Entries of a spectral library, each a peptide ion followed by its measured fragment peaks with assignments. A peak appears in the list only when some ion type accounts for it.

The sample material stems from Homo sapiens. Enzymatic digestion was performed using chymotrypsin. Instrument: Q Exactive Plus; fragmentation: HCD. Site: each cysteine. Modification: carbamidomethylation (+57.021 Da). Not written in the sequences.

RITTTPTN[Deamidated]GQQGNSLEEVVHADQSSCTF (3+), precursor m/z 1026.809
101.07=20 "imm Q";120.08=33 "imm F";133.04=37 "imm C(cam)";166.09=40 "y_1";234.09=16 "int(CT-CO)";249.12=17 "y_2-H2O";262.09=16 "int(CT)";267.13=95 "y_2";
402.16=17 "int(TN[Deamidated]GQ)";427.16=40 "y_3";573.33=100 "b_5";600.31=16 "b_11++";720.84=16 "b_14-NH3++";729.35=22 "b_14++";729.85=27 "b_14++ M+1";771.43=18 "b_7";
886.47=89 "b_8";943.48=14 "b_9";1052.40=19 "y_9";1071.55=36 "b_10";1082.52=20 "b_20++";1118.04=21 "b_21++";1167.04=21 "b_22-NH3++";1175.56=48 "b_22++";
1199.59=33 "b_11";1239.60=48 "b_23++";1250.54=14 "y_11";1274.60=17 "b_24-NH3++";1283.08=20 "b_24++";1317.60=28 "b_25-H2O++";1318.13=40 "b_25-NH3++";1326.61=21 "b_25++";
1379.56=14 "y_12";1406.62=22 "b_26++";1457.68=14 "b_14"
Certainty: almost certain, 98%

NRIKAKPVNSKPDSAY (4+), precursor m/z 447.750
131.08=8 "int(SA-CO)";136.08=100 "imm Y";159.08=7 "int(SA)";169.13=9 "int(PV-CO)";182.08=91 "y_1";185.09=8 "int(PD-CO)";197.13=5 "int(PV)";213.09=20 "int(PD)";
253.12=5 "y_2";300.12=5 "int(PDS)";356.23=15 "b_6++";371.15=5 "int(PDSA)";454.30=9 "b_8++";483.62=10 "b_13+++";511.32=5 "b_9++";512.33=5 "b_4";
512.62=11 "b_14+++";536.30=12 "b_15+++";554.83=11 "b_10++";583.36=7 "b_5";618.88=24 "b_11++";711.46=18 "b_6";715.91=5 "b_13-H2O++";724.92=13 "b_13++"
Certainty: almost certain, 99%